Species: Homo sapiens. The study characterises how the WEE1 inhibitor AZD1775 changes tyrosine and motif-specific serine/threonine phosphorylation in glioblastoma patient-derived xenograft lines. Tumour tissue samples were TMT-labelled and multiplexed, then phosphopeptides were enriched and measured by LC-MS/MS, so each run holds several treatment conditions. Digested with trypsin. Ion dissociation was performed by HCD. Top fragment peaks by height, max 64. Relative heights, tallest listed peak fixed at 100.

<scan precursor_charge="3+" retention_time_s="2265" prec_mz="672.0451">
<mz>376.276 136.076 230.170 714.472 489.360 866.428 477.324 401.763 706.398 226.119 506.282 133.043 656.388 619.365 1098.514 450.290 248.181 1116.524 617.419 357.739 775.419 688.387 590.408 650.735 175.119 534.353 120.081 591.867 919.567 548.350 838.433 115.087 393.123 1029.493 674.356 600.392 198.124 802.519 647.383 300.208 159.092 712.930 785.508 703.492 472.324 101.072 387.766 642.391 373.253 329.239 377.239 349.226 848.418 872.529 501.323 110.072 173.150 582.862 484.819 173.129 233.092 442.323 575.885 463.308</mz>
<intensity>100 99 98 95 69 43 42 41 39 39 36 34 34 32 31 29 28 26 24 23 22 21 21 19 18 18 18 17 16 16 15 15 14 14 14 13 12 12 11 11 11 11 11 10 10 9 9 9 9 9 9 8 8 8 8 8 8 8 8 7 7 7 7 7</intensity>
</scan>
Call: [+229.1629]-FELSC[+57.0215]YSLAPQIK[+229.1629]
How sure: 0.99
Alternative assignments: none in contention
Mods: a TMT 6/10/11-plex tag on the N-terminus, carbamidomethylation on C5 and a TMT 6/10/11-plex tag on K13 | Precursor mass error: +6.1 ppm | Share of listed intensity explained: 62% | Bond coverage: 12 of 12 | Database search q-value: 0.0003 | Species: Homo sapiens
Peak annotations: 101.072 (imm(Q)); 120.081 (imm(F)); 133.043 (imm(C(cam))); 136.076 (imm(Y)); 198.124 (internal-PQ-CO); 226.119 (internal-PQ); 230.170 (cleaved tag); 349.226 (y4-NH3++); 357.739 (y4++); 376.276 (y1+); 377.239 (b1+); 489.360 (y2+); 506.282 (b2+); 600.392 (y3-NH3+); 617.419 (y3+); 619.365 (b3+); 688.387 (b4-H2O+); 706.398 (b4+); 714.472 (y4+); 785.508 (y5+); 838.433 (a5+); 848.418 (b5-H2O+); 866.428 (b5+); 1029.493 (b6+); 1098.514 (b7-H2O+); 1116.524 (b7+)